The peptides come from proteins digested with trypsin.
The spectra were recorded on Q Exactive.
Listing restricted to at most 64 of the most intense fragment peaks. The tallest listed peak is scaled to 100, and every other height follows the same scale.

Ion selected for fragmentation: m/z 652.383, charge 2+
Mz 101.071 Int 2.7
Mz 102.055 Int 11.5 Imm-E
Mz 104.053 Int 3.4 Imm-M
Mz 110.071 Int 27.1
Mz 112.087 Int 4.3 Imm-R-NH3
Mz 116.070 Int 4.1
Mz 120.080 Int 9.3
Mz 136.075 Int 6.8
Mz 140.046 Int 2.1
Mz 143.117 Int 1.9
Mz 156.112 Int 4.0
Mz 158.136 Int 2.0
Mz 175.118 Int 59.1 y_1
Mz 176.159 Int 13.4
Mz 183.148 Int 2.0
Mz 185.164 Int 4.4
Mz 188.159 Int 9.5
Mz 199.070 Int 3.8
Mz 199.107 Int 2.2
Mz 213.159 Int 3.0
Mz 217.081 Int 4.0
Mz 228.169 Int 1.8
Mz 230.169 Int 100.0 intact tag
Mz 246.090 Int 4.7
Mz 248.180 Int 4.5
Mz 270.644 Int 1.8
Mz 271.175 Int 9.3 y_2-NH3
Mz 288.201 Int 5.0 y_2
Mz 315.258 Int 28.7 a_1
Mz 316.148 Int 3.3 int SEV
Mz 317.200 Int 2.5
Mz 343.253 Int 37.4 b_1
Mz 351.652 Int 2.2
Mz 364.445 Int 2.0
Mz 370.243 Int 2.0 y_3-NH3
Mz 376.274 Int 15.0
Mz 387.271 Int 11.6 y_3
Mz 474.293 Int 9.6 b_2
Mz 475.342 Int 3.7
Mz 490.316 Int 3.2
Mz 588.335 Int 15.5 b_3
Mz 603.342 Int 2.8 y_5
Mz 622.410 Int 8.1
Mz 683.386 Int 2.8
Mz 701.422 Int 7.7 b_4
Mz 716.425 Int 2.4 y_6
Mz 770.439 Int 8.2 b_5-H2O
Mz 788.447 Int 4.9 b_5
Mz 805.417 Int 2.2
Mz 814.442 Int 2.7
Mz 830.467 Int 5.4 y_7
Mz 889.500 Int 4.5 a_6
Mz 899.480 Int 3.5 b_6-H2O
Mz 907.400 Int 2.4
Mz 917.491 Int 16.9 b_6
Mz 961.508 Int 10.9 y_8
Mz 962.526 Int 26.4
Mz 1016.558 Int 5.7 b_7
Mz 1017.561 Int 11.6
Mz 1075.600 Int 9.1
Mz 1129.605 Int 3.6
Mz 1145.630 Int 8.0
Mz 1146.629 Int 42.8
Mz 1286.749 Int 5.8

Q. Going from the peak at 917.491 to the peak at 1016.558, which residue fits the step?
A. The distance between the peaks is 99.067, which fits the residue mass of valine (V), 99.068.

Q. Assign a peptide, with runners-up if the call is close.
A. [+229.1629]-IMNISEVIR (high)

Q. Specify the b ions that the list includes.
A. b1, b2, b3, b4, b5, b6 and b7.

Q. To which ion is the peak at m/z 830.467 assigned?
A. m/z 830.467: y_7, the last 7 residues (NISEVIR), charge 1+.